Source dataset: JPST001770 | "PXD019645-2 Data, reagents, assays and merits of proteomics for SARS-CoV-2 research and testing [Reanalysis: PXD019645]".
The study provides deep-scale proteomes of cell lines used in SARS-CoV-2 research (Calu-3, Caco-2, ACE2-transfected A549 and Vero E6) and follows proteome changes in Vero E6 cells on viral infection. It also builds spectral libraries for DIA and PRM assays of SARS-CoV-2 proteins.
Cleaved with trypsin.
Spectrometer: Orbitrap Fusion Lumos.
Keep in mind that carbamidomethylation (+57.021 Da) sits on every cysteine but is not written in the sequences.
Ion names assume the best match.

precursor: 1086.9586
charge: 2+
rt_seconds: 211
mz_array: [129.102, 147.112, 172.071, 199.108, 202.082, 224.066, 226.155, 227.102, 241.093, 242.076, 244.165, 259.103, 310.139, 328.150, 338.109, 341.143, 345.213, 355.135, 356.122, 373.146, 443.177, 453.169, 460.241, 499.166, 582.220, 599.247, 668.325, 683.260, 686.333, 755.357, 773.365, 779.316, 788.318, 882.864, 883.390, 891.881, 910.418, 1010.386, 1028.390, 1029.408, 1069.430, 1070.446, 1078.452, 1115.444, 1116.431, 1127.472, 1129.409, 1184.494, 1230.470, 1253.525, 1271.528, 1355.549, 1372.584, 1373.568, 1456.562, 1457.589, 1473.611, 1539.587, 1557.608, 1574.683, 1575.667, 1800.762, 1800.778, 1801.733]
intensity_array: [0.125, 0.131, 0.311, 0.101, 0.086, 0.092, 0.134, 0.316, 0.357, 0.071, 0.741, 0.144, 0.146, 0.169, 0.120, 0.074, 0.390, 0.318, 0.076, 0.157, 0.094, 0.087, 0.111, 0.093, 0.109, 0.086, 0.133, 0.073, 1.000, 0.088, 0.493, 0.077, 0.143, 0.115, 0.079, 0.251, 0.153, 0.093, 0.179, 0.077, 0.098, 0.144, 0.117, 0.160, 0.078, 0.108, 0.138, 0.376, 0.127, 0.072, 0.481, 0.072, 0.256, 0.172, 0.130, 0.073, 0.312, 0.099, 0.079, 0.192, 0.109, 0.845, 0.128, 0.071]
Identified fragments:
- y1 +K, 147.112
- y2 +P, 244.165
- y3 +T, 345.213
- y4 +D, 460.241
- y6 +PE, 686.333
- y7 +S, 773.365
- y8 +H, 910.418
- y9 +C, 1070.446
- y10 +G, 1127.472
- y11 +G, 1184.494
- y12 +S, 1271.528
- y13 +T, 1372.584
- y14 +T, 1473.611
- y15 +T, 1574.683
- y17 +PE, 1800.778
- b2 +NG, 172.071
- b3 +S, 259.103
- b4 +N, 373.146
- b6 +PE, 599.247
- y1-H2O, 129.102
- y2-H2O, 226.155
- y6-H2O, 668.325
- y7-H2O, 755.357
- y12-H2O, 1253.525
- y13-NH3, 1355.549
- y15-NH3^2, 779.316
- y17-H2O^2, 891.881
- b3-H2O, 241.093
- b3-NH3, 242.076
- b4-H2O, 355.135
- b4-NH3, 356.122
- b5-NH3, 453.169
- b6-NH3, 582.220
- b7-NH3, 683.260
- b11-NH3, 1029.408
- parent-NH3^2, 1078.452
- int TP, 199.108
- int SN, 202.082
- int PE, 227.102
- int PET-H2O, 310.139
- int PET, 328.150
- int NPE, 341.143
- int PEDT, 443.177
Candidate peptides:
1. NGSNPETTTSGGCHSPEDTPK 0.99
Modifications: only the fixed ones
Molecular formula: C85H133N27O38S
Calculated mass: 2171.9026 Da
Matched intensity: 74%
Order not fixed by the main ion series: N1-G2, P5-E6, P16-E17